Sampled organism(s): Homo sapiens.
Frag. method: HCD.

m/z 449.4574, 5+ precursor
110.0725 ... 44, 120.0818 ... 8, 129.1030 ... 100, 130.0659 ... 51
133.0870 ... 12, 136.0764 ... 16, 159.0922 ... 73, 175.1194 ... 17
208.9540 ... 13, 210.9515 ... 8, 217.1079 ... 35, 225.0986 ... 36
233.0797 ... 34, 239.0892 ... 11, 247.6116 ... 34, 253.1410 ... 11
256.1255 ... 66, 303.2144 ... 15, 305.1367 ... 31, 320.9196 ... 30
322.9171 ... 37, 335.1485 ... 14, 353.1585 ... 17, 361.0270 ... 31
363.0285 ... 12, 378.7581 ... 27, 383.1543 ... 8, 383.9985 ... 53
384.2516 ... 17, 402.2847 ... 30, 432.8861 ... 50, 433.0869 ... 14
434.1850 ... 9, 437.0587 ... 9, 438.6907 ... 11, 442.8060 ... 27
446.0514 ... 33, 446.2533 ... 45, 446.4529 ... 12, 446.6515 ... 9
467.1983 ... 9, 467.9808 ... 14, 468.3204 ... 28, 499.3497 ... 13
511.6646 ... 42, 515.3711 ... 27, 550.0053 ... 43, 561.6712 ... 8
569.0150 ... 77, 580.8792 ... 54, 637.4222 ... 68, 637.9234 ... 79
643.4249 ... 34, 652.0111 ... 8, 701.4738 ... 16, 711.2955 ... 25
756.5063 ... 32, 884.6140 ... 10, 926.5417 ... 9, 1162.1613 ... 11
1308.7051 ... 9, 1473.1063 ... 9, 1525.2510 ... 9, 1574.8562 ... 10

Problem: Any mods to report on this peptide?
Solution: None.

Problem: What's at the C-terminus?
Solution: R (arginine).

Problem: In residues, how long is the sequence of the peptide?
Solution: A total of 18 residues.

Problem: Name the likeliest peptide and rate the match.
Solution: HSQWGDMKLYLKLQIVKR, probability 99%

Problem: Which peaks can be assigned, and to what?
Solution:
| m/z | ion |
|---|---|
| 175.1194 | y1 |
| 303.2144 | y2 |
| 402.2847 | y3 |
| 515.3711 | y4 |
| 643.4249 | y5 |
| 756.5063 | y6 |
| 378.7581 | y6(2+) |
| 884.6140 | y7 |
| 442.8060 | y7(2+) |
| 499.3497 | y8(2+) |
| 580.8792 | y9(2+) |
| 637.4222 | y10(2+) |
| 701.4738 | y11(2+) |
| 467.9808 | y11(3+) |
| 511.6646 | y12(3+) |
| 550.0053 | y13(3+) |
| 569.0150 | y14(3+) |
| 225.0986 | b2 |
| 353.1585 | b3 |
| 711.2955 | b6 |
| 335.1485 | b3-H2O |
| 446.0514 | parent-NH3(5+) |
| 110.0725 | imm(H) |
| 136.0764 | imm(Y) |
| 159.0922 | imm(W) |
| 446.2533 | parent-NH3(5+) iso1 |
| 446.4529 | parent-NH3(5+) iso2 |
| 446.6515 | parent-NH3(5+) iso3 |
| 637.9234 | y10(2+) iso1 |

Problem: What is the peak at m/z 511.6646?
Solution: The ion observed at m/z 511.6646 is y12(3+). It represents the last 12 residues (MKLYLKLQIVKR), charge 3+.

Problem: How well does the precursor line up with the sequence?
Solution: Error in ppm: +4.3 (calculated m/z 449.4554).